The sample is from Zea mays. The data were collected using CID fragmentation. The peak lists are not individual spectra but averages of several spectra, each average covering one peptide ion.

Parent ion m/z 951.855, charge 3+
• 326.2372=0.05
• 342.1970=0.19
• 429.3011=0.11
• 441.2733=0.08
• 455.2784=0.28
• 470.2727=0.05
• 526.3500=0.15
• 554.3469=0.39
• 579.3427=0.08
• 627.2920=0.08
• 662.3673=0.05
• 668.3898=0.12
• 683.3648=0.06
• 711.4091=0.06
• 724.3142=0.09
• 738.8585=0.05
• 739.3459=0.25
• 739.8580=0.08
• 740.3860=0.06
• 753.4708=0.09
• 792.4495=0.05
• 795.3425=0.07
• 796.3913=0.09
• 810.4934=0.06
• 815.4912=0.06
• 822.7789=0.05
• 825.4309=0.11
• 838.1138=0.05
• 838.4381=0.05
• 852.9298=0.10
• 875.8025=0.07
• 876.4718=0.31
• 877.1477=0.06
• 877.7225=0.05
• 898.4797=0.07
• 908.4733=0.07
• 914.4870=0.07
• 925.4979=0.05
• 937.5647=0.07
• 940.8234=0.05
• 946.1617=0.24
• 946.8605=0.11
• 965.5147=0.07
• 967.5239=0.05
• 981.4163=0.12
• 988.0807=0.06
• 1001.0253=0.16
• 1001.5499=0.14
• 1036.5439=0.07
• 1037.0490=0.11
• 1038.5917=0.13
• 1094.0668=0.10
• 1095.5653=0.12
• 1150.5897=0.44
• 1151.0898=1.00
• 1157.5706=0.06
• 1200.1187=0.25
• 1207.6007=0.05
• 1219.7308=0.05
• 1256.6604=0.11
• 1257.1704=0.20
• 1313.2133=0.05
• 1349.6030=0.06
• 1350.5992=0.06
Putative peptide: LDILVNNAALLLLKPAAEWAAEDYAR [confident]
Chemical formula: C131H209N33O38
Calculated mass: 2852.5436 Da
Share of listed intensity explained: 62%
Bond coverage: 13 of 25
Stretches of unproven order: L1-D2, P15-E18, A21-R26
Fragment annotation:
ion	m/z
ILV internal	326.2372
b3	342.1970
b4	455.2784
a5	526.3500
b5	554.3469
b6	668.3898
y6	724.3142
y13^2	739.3459
y13^2 13C	739.8580
y7	795.3425
y23^3	838.1138
y23^3 13C	838.4381
y24^3	875.8025
p-NH3^3	946.1617
y17^2	965.5147
y8	981.4163
y18^2	1001.0253
y19^2	1036.5439
y19^2 13C	1037.0490
y21^2	1150.5897
y21^2 13C	1151.0898
y22^2	1200.1187
y23^2	1256.6604
y23^2 13C	1257.1704
y24^2	1313.2133
y12	1349.6030
y12 13C	1350.5992